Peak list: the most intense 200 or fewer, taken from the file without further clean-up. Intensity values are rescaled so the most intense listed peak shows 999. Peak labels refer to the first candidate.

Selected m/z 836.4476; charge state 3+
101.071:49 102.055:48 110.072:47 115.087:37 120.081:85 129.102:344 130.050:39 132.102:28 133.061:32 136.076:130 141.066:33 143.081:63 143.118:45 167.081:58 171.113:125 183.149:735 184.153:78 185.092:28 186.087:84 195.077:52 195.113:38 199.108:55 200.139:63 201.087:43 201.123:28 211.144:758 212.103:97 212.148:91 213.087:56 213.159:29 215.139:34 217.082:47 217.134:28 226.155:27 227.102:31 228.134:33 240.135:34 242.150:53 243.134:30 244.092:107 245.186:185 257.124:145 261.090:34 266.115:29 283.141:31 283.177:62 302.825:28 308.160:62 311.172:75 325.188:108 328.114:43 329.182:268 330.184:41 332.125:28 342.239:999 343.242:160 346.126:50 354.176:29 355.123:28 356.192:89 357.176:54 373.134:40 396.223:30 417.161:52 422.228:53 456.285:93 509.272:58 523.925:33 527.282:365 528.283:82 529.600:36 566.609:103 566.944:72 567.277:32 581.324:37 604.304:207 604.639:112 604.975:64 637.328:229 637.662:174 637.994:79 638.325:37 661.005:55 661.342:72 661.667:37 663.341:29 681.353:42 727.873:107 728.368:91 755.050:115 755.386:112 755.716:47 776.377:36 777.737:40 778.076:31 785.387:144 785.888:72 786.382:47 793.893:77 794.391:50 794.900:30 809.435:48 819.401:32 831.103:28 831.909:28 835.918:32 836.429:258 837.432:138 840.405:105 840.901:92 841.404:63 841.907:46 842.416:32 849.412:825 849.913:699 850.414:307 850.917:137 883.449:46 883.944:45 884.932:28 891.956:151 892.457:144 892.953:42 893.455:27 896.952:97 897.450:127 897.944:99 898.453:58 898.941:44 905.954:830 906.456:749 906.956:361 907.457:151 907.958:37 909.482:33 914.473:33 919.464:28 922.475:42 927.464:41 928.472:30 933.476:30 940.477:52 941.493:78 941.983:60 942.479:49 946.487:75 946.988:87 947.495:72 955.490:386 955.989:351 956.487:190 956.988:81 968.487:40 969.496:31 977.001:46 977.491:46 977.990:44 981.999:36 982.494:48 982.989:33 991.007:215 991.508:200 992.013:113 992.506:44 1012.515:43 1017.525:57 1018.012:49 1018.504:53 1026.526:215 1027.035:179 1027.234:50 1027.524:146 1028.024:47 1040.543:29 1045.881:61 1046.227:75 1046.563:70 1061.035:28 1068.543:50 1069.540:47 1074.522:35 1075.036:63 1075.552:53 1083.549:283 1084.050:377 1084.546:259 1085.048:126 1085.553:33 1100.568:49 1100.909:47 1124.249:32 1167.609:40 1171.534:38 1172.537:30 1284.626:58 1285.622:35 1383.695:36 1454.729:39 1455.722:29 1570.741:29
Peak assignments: 101.071 immonium Q, 102.055 immonium E, 115.087 internal AA-CO, 132.102 y1, 143.081 internal AA, 143.118 internal VA-CO, 171.113 internal VA, 183.149 internal PL-CO, 184.153 internal PL-CO iso1, 186.087 internal QG, 199.108 internal PT, 200.139 b2, 201.087 internal AE, 201.123 internal SL, 211.144 internal PL, 212.103 internal NP, 212.148 internal PL iso1, 213.159 internal IV, 215.139 internal LE-CO, 227.102 internal EP, 242.150 internal QI, 243.134 internal LE, 244.092 internal DQ, 245.186 y2, 257.124 internal AAN, 283.141 internal ANP, 283.177 internal PGK, 311.172 b3-H2O, 325.188 internal NPL, 329.182 b3, 330.184 b3 iso1, 342.239 y3, 343.242 y3 iso1, 354.176 internal AANP, 355.123 internal EDQ-H2O, 356.192 internal VAAN, 357.176 internal DQI, 373.134 internal EDQ, 396.223 b8-H2O 2+, 456.285 y4, 509.272 b5-H2O, 527.282 b5, 528.283 b5 iso1, 581.324 y6-NH3, 663.341 b13 2+, 681.353 b7, 727.873 b14 2+, 776.377 b15-H2O 2+, 785.387 b15 2+, 785.888 b15 2+ iso1, 840.405 b16-H2O 2+, 840.901 b16-H2O 2+ iso1, 841.404 b16-H2O 2+ iso2, 841.907 b16-H2O 2+ iso3, 849.412 b16 2+, 849.913 b16 2+ iso1, 850.414 b16 2+ iso2, 850.917 b16 2+ iso3, 896.952 b17-H2O 2+, 897.450 b17-NH3 2+, 897.944 b17-NH3 2+ iso1, 898.453 b17-NH3 2+ iso2, 905.954 b17 2+, 906.456 b17 2+ iso1, 906.956 b17 2+ iso2, 907.457 b17 2+ iso3, 922.475 b9-H2O, 946.487 b18-H2O 2+, 946.988 b18-H2O 2+ iso1, 947.495 b18-H2O 2+ iso2, 955.490 b18 2+, 955.989 b18 2+ iso1, 956.487 b18 2+ iso2, 956.988 b18 2+ iso3, 981.999 b19-H2O 2+, 982.494 b19-NH3 2+, 982.989 b19-NH3 2+ iso1, 991.007 b19 2+, 991.508 b19 2+ iso1, 992.013 b19 2+ iso2, 1017.525 b20-H2O 2+, 1018.012 b20-NH3 2+, 1026.526 b20 2+, 1027.035 b20 2+ iso1, 1068.543 b10, 1069.540 b10 iso1, 1075.036 b21-NH3 2+, 1083.549 b21 2+, 1084.050 b21 2+ iso1, 1084.546 b21 2+ iso2, 1085.048 b21 2+ iso3, 1454.729 b14, 1455.722 b14 iso1
Match: KAEPTPGKMQGSLEDQIVAANPLL
Assignment confidence: near certain, 99%
PTMs: none
Monoisotopic mass: 2506.3101 Da
Precursor error: +4.3 ppm
Share of listed intensity explained: 69%
Bond coverage: 16 of 23
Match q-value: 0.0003
Observed mass: 2506.321 Da
Stretches of unproven order: K1-A2, P4-T5, P6-G7, K8-Q10, G11-L13

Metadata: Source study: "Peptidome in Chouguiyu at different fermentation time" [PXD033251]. Sample source (organism): Siniperca chuatsi. Fish homogenised in 0.01 M HCl, ethanol precipitation of protein, desalting, lyophilisation, Oasis HLB and MCX cleanup; Easy-nLC 1200 C18 90 min gradient, Q Exactive HF-X positive mode, m/z 350-1500, data-dependent top-20 MS/MS. Recorded for this sample: material: fermented fish (Chouguiyu); treatment: spontaneous fermentation; time: 8 days fermentation; extract: peptide extract (0.01 M HCl, ethanol deproteinised). No protease step here; the peptides were measured undigested. Fragmented using HCD.